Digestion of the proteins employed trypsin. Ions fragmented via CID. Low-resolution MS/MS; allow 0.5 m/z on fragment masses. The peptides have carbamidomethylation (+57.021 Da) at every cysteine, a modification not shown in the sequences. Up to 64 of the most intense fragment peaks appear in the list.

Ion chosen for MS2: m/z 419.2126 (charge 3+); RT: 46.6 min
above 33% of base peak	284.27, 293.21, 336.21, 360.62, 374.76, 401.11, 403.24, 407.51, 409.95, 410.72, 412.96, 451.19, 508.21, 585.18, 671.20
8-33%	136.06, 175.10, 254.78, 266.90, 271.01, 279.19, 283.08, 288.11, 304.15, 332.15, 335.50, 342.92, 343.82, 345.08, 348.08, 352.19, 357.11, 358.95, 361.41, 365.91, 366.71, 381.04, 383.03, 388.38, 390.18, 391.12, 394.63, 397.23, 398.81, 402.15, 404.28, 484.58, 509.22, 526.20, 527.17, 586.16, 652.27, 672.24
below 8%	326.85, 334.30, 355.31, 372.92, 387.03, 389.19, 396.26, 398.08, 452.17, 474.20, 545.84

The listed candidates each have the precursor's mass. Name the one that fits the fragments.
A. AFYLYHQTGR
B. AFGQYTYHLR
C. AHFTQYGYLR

Candidate C.

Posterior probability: 98%
Fragment ions:
136.06 Imm-Y
175.10 y1
288.11 y2
293.21 b5++
336.21 y5++
374.76 b6++
403.24 b7++
451.19 y3
452.17 y3 isotope
484.58 b8++
508.21 y4
509.22 y4 isotope
585.18 b5
586.16 b5 isotope
671.20 y5
672.24 y5 isotope